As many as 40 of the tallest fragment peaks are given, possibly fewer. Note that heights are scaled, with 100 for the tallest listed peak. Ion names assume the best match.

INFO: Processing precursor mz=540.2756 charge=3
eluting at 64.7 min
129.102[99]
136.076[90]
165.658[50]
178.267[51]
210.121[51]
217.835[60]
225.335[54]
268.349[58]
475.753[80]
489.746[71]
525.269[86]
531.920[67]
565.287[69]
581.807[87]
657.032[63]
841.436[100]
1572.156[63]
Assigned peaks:
m/z 129.102: a1
m/z 136.076: imm(Y)
m/z 489.746: b7²⁺
m/z 525.269: b8²⁺
m/z 565.287: b4
m/z 581.807: b9²⁺
m/z 841.436: b6
Sequence: (+43.01)-IDRHLYHALYM(+15.99)K
Confidence: 25%

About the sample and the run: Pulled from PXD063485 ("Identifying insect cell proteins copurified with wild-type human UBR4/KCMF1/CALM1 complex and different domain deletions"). The sample material stems from Trichoplusia ni. The proteins had been digested by trypsin. Fragmentation: HCD; instrument: Orbitrap Exploris 480.